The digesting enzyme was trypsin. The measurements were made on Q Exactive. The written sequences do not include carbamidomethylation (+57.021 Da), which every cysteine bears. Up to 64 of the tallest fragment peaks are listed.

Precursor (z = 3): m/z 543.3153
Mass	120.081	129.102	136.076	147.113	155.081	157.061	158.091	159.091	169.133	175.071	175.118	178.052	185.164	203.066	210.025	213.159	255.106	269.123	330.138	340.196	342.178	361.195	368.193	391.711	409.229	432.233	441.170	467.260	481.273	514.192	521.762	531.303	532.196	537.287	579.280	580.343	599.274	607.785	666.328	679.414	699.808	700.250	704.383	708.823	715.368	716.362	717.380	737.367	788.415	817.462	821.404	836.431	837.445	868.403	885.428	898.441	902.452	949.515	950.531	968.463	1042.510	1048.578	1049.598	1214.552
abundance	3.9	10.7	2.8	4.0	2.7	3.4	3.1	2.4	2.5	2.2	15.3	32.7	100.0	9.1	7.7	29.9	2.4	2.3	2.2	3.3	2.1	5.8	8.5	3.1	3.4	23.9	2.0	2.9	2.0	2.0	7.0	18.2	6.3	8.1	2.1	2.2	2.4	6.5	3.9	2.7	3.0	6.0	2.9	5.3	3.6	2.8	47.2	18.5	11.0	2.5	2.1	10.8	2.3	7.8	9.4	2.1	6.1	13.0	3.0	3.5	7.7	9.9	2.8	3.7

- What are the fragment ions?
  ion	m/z
y1	175.118
y3	409.229
y5	537.287
y6	666.328
y7	737.367
y8	836.431
y9	949.515
y10	1048.578
b2	213.159
b6	481.273
b7	580.343
b8	679.414
y1-NH3	158.091
a2	185.164
int. GP	155.081
int. GGPG	269.123

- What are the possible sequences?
  - VLGGPGVVLVAEGAPHR, 0.99